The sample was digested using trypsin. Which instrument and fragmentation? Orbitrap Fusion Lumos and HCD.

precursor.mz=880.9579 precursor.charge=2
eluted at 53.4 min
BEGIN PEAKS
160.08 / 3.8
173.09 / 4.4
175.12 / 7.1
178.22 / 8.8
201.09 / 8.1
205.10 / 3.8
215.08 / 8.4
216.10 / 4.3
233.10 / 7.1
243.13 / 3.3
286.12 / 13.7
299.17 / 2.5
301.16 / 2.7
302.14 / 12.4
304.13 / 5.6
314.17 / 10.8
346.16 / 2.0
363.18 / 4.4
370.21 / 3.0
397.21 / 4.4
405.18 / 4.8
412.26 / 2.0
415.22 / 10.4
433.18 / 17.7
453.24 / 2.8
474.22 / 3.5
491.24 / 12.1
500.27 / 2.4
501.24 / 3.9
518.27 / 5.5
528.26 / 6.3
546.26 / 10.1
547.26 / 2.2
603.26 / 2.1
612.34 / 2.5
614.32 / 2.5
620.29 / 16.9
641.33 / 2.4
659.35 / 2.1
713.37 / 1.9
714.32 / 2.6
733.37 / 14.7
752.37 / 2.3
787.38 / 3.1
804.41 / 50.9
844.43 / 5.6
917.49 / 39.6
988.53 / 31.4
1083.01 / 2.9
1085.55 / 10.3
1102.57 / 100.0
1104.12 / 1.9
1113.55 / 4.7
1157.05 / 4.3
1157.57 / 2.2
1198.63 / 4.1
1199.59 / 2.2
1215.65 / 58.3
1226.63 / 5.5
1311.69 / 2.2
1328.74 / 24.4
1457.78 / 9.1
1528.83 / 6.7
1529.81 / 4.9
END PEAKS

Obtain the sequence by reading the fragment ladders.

Precursor m/z = 880.9579, charge = 2+, neutral mass = 1759.901 Da.

y ladder (C-terminus first), start = water + proton (19.018):
y1 175.12: +156.10 = R
y3 363.18: +188.06 = a gap consistent with G + M, or S + T
y4 491.24: +128.06 = Q
y5 620.29: +129.05 = E
y6 733.37: +113.08 = L/I
y7 804.41: +71.04 = A
y8 917.49: +113.08 = L/I
y9 988.53: +71.04 = A
y10 1102.57: +114.04 = N
y11 1215.65: +113.08 = L/I
y12 1328.74: +113.09 = L/I
y13 1457.78: +129.04 = E
y14 1528.83: +71.05 = A
Intact peptide (MH+) less the final y ion: 232.08 = a gap consistent with M + T

b series (read from the N-terminus; start 1.007, a proton):
b2 233.10: +232.09 = a gap consistent with M + T
b3 304.13: +71.03 = A
b4 433.18: +129.05 = E
b5 546.26: +113.08 = L/I
b6 659.35: +113.09 = L/I
b8 844.43: +185.08 = a gap consistent with A + N, or G + Q

From these steps alone: [232.09 Da]AELLNALALEQ[188.06 Da]R. L is written for L/I.

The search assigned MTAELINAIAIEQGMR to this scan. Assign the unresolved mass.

MT accounts for the 232.09 gap (calc. 232.088).
GM accounts for the 188.06 gap (calc. 188.062).
The whole peptide comes to 1759.896 Da, against 1759.901 measured.

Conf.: secure, 99%
Labelled peaks:
1102.57 → y(10)
1215.65 → y(11)
804.41 → y(7)
917.49 → y(8)
988.53 → y(9)
1328.74 → y(12)
433.18 → b(4)
620.29 → y(5)
733.37 → y(6)
286.12 → b(3)-H2O
302.14 → int(TAE)
491.24 → y(4)
314.17 → int(AEL)
1085.55 → y(10)-NH3
546.26 → b(5)
1457.78 → y(13)
215.08 → b(2)-H2O
201.09 → int(AE)
175.12 → y(1)
233.10 → b(2)
1528.83 → y(14)
844.43 → b(8)
304.13 → b(3)
518.27 → a(5)
405.18 → a(4)
363.18 → y(3)
173.09 → int(TA)
1198.63 → y(11)-NH3
205.10 → a(2)
474.22 → y(4)-NH3
243.13 → int(EL)
787.38 → y(7)-NH3
370.21 → int(NAIA)
299.17 → int(INA)
641.33 → b(6)-H2O
659.35 → b(6)
603.26 → y(5)-NH3